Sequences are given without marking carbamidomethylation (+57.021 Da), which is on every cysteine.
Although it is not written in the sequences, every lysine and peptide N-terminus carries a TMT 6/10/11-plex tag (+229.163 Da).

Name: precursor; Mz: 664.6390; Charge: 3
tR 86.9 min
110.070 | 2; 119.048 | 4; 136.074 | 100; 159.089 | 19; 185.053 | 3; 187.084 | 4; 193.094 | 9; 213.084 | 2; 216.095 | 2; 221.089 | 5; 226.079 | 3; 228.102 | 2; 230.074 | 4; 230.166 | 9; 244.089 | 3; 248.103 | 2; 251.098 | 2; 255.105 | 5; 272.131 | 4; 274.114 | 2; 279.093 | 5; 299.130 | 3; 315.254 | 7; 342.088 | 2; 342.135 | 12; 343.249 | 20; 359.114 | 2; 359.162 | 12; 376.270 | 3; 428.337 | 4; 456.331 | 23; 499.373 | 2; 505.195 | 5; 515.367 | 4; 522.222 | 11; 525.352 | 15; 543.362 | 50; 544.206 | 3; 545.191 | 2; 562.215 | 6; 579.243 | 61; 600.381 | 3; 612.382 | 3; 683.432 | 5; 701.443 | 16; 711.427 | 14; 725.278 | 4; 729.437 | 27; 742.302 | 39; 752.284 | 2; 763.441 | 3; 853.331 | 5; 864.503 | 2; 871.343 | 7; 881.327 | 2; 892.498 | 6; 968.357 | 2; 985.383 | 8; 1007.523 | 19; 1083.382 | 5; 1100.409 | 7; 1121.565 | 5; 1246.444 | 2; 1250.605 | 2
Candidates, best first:
1. LISWYDNEYGYSN[-17.0265]R (75%)
Neutral mass: 1990.895 Da
Peak identities: Imm-Y (136.074), Imm-W (159.089), internal-SN[-17.0265] (185.053), internal-YG-CO (193.094), internal-NE-CO (216.095), internal-YG (221.089), internal-NE-H2O (226.079), internal-DN (230.074), intact tag (230.166), internal-NE (244.089), internal-YS (251.098), y2-NH3 (255.105), y2 (272.131), internal-SW (274.114), internal-YD (279.093), a1 (315.254), y3-NH3 (342.135), b1 (343.249), internal-DNE (359.114), y3 (359.162), a2 (428.337), b2 (456.331), y4-NH3 (505.195), a3 (515.367), y4 (522.222), b3-H2O (525.352), b3 (543.362), y5-NH3 (562.215), y5 (579.243), a4 (701.443), b4-H2O (711.427), y11++ (725.278), b4 (729.437), y6 (742.302), y7-H2O (853.331), a5 (864.503), y7 (871.343), b5 (892.498), y8-NH3 (968.357), y8 (985.383), b6 (1007.523), y9-NH3 (1083.382), y9 (1100.409), b7 (1121.565), y10-NH3 (1246.444), b8 (1250.605)

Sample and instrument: Sample organism: Mus musculus. Experimental condition: run type: fraction series; material: striatum; mixed conditions: vehicle + L-dopa and sitagliptin + L-dopa; fraction: fraction 07. Proteins were cut into peptides with trypsin. Mass spectrometer Orbitrap Exploris 240, fragmentation HCD.